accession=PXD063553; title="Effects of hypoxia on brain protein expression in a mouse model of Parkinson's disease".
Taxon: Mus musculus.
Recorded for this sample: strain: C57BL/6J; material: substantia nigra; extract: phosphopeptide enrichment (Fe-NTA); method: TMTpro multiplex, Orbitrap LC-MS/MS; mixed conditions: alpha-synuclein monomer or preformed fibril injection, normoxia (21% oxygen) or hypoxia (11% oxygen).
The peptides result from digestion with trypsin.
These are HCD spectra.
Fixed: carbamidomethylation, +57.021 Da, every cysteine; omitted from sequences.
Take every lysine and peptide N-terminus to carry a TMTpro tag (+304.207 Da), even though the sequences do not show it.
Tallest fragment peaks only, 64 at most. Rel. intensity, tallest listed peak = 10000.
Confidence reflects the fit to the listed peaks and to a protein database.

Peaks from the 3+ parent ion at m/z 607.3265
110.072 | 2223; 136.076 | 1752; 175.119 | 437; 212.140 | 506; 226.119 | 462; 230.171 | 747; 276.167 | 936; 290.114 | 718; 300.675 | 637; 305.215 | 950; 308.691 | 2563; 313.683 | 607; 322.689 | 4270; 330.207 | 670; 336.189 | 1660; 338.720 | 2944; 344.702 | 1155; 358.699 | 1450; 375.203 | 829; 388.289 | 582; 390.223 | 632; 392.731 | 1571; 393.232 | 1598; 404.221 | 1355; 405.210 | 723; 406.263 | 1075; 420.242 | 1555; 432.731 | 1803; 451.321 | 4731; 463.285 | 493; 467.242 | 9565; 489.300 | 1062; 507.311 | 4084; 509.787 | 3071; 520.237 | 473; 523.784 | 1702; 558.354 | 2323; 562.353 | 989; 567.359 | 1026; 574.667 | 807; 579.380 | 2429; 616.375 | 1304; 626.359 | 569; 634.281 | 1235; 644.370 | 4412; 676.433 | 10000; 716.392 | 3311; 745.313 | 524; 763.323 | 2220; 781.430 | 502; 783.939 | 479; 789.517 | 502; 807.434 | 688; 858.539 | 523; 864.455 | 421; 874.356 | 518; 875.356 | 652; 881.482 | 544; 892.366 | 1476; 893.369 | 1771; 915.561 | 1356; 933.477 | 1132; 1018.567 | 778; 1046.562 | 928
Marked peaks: 451.321 y1; 579.380 y2; 676.433 y3; 338.720 y3^2+; 789.517 y4; 406.263 b1; 507.311 b2; 644.370 b3; 322.689 b3^2+; 807.434 b4; 404.221 b4^2+; 864.455 b5; 432.731 b5^2+; 562.353 y2-NH3; 330.207 y3-NH3^2+; 858.539 y5-H3PO4; 915.561 y6-H3PO4; 489.300 b2-H2O; 626.359 b3-H2O; 313.683 b3-H2O^2+; 933.477 b6-H3PO4; 467.242 b6-H3PO4^2+; 1046.562 b7-H3PO4; 523.784 b7-H3PO4^2+; 616.375 a3; 574.667 precursor-H3PO4^3+; 226.119 internal PQ; 110.072 H immonium; 136.076 Y immonium; 305.215 cleaved tag
Candidates:
1. TTHYGS[+79.9663]LPQK | near certain, 99%
Mods: phosphorylation on S6
Formula: C66[13C]14H129N16[15N]4O25P
Calculated mass: 1818.9526 Da
Error: +2.8 ppm
Intensity explained: 62%
Bond coverage: 9 of 9
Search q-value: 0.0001
Protein match: Myelin basic protein (Mbp, P04370)
Residues: 196-205
Protein's organism: Mus musculus